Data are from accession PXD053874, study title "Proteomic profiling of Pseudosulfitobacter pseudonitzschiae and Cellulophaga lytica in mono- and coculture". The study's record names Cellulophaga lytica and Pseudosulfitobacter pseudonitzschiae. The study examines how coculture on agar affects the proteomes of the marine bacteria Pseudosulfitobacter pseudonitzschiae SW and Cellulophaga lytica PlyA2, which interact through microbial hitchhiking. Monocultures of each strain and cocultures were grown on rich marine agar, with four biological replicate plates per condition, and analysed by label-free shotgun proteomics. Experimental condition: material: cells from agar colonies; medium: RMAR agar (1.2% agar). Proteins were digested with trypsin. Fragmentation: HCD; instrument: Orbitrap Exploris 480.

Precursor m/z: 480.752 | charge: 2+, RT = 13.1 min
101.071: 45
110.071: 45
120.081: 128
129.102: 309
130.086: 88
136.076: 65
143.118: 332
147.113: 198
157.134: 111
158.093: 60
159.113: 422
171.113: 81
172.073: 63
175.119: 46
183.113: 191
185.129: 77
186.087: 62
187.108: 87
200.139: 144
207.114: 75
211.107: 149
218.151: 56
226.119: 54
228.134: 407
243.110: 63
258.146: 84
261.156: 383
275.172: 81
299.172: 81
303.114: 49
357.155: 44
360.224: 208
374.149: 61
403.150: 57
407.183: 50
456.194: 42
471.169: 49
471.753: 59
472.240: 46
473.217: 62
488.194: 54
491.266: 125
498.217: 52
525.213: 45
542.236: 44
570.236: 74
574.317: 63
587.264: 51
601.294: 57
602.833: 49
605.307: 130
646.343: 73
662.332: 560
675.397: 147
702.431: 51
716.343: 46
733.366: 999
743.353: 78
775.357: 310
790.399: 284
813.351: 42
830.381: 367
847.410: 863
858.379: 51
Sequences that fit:
1) INAGNMVNK: 0.99
Monoisotopic mass: 959.4859 Da
Bond coverage: 8 of 8
Protein: TonB-dependent receptor plug (Celly_2491, F0RI27)
Protein's organism: Cellulophaga lytica
Measured neutral mass: 959.489 Da
Peak labels: 733.366 is y7; 847.410 is y8; 662.332 is y6; 228.134 is b2; 261.156 is y2; 830.381 is y8-NH3; 129.102 is y1-H2O; 360.224 is y3; 147.113 is y1; 211.107 is b2-NH3; 200.139 is a2; 605.307 is y5; 491.266 is y4; 130.086 is y1-NH3; 299.172 is b3; 243.110 is int(NAG); 172.073 is int(GN); 186.087 is int(NA); 374.149 is int(AGNM); 158.093 is int(NA-CO); 303.114 is int(GNM); 472.240 is p-NH3²⁺; 716.343 is y7-NH3